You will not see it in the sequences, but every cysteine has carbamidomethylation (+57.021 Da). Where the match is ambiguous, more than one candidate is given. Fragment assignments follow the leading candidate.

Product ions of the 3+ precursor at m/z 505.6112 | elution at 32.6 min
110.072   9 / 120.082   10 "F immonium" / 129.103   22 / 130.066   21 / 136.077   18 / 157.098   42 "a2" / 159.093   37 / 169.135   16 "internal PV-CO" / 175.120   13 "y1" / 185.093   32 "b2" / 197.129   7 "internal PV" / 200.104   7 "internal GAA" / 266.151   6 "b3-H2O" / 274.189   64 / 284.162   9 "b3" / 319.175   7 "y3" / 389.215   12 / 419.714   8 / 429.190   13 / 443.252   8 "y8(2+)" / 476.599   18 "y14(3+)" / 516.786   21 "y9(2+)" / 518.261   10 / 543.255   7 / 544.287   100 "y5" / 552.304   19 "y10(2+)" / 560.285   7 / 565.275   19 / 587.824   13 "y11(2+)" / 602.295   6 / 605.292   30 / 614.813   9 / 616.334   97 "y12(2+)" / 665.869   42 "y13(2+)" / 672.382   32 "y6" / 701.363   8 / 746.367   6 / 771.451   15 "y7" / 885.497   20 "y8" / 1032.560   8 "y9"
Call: SPVGAAFNVKPQGSR (99%)
Mods: none | Formula: C66H107N21O20 | Monoisotopic mass: 1513.8001 Da | Explained intensity: 64% | Backbone bonds with an ion: 12 of 14 | Protein: Mitochondrial intermediate peptidase (MIPEP, Q99797) | Organism: Homo sapiens | Measured neutral mass: 1513.812 Da | Residues whose order the peaks leave open: P11-Q12, G13-S14

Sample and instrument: The sample was obtained from Homo sapiens. Fragment ions were generated by HCD.